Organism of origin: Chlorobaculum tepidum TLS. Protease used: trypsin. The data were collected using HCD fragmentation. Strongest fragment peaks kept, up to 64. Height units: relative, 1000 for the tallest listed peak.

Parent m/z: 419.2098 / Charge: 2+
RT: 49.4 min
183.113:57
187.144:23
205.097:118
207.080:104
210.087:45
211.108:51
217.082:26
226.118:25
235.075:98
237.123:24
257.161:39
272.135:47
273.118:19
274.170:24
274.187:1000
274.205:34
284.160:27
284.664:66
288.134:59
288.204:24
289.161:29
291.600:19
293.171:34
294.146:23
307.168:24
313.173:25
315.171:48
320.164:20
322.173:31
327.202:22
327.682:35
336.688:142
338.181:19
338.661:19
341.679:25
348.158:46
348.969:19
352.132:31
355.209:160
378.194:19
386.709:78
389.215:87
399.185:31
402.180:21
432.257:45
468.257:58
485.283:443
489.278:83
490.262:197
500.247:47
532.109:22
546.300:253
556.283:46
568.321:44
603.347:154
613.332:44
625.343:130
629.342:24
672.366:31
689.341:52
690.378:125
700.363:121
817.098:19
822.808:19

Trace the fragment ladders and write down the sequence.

Precursor m/z = 419.2098, charge = 2+, neutral mass = 836.405 Da.

y-ion series, C-terminus onward, starting at 19.018 (water plus a proton):
y2 274.187: +255.169 = a gap that could be R + V
y3 389.215: +115.028 = D
y4 490.262: +101.047 = T
y5 603.347: +113.085 = L/I
y6 690.378: +87.031 = S
Remaining mass between the last y ion and MH+: 147.03 = M(+15.99)

b ladder, starting at 1.007 for a proton, read from the N-terminus:
b2 235.075: +234.068 = a gap that could be C + M, or M(+15.99) + S
b3 348.158: +113.083 = L/I

From these steps alone: M[+15.9949]SLTD[gap 255.169]. Mass does not tell L from I, so L stands for either.

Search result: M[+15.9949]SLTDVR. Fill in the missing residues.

255.169 = VR (calculated 255.170)
The peptide's calculated mass is 836.406 Da.

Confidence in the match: confident
What each peak is: 207.080 -> a2, 217.082 -> internal-TD, 235.075 -> b2, 237.123 -> y4-NH3 2+, 257.161 -> y2-NH3, 274.187 -> y2, 284.160 -> b3-CH4SO, 293.171 -> y5-H2O 2+, 320.164 -> a3, 336.688 -> y6-H2O 2+, 348.158 -> b3, 389.215 -> y3, 490.262 -> y4, 603.347 -> y5, 672.366 -> y6-H2O, 690.378 -> y6